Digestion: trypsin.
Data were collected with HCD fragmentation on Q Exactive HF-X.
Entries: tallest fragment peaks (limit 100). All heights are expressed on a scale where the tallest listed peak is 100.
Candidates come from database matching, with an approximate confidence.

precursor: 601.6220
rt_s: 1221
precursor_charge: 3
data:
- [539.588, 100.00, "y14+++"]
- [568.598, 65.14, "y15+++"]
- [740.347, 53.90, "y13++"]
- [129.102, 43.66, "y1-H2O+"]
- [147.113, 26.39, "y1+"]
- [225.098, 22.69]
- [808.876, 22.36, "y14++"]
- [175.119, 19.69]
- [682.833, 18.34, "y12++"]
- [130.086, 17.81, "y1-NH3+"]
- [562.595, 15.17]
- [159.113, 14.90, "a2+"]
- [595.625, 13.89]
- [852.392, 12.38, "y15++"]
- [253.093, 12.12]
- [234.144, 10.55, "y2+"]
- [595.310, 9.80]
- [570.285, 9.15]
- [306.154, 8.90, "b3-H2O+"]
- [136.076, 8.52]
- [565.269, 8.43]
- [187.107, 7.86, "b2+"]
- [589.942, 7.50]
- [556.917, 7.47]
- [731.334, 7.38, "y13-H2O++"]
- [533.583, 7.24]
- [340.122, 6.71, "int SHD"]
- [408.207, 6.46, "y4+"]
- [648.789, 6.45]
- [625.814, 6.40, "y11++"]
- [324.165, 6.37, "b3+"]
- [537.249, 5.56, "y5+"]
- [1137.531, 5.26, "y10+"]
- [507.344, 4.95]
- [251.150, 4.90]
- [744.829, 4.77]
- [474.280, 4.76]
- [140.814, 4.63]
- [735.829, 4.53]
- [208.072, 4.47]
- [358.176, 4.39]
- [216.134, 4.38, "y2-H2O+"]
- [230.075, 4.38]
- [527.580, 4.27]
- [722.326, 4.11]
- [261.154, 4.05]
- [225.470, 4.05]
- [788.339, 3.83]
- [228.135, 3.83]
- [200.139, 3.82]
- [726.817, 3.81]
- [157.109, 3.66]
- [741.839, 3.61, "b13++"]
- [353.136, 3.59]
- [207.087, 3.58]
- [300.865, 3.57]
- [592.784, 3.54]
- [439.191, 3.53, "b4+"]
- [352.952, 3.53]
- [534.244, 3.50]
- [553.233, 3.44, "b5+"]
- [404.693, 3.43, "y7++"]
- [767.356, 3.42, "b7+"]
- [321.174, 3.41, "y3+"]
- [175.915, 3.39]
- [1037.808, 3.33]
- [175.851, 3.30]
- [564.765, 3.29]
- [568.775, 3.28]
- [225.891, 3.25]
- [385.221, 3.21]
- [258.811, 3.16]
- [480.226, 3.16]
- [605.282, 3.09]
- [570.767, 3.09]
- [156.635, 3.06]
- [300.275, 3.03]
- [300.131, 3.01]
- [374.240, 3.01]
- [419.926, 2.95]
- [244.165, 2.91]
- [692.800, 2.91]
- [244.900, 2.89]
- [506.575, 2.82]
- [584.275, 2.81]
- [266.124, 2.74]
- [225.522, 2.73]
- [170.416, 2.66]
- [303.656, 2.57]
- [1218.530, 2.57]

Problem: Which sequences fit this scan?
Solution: VSHDNLTVERDESSSK
Estimated confidence: confident
Not ruled out: none